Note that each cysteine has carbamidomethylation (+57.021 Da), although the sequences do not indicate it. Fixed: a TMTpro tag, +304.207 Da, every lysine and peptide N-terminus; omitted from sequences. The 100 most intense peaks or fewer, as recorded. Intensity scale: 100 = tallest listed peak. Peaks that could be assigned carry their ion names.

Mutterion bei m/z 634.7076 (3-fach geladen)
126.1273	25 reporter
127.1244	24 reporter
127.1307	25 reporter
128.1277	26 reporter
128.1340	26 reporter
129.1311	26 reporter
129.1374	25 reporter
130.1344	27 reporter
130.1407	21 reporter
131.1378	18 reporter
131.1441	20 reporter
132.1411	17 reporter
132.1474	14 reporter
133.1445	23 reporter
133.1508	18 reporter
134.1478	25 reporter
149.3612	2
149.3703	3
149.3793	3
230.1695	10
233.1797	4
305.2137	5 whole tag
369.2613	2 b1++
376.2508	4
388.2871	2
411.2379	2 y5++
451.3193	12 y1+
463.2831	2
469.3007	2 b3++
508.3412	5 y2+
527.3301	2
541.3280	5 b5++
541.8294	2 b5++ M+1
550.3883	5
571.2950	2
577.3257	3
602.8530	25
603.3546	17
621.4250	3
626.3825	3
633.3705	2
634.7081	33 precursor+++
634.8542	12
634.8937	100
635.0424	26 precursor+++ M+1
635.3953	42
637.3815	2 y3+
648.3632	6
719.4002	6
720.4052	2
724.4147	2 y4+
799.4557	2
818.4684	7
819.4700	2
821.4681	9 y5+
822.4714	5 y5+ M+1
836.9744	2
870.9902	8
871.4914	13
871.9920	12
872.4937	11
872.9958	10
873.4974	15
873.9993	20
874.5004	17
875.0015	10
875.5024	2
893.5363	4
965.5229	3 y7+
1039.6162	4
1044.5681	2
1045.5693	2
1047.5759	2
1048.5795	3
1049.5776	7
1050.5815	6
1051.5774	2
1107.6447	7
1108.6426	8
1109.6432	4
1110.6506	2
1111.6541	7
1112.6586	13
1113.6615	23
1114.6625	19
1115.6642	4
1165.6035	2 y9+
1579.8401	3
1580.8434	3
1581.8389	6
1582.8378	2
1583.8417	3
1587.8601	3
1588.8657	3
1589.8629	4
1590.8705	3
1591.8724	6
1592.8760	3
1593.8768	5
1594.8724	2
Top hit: KAEGSPSEGK
Conf.: near certain, 99%
Modified residues: only the fixed ones
Calculated monoisotopic mass: 1901.1040 Da
Precursor error: -1.6 ppm
Intensity explained: 46%
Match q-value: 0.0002
Source protein: Ribosome-binding protein 1 (RRBP1, Q9P2E9)
Protein positions: 569-578
Species: Homo sapiens
Observed mass: 1901.101 Da
Residues the ladder does not order: A2-E3, G4-S5

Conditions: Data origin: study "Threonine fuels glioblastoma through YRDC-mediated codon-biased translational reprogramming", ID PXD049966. The sample was sourced from Homo sapiens. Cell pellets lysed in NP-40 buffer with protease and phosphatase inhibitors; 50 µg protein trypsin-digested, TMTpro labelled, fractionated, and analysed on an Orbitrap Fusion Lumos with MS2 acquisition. Recorded for this sample: strain: GSC456; material: glioblastoma stem cells; health: glioblastoma; fraction: 04. Digest: trypsin. The instrument in this experiment was Orbitrap Fusion Lumos; ions were fragmented by HCD.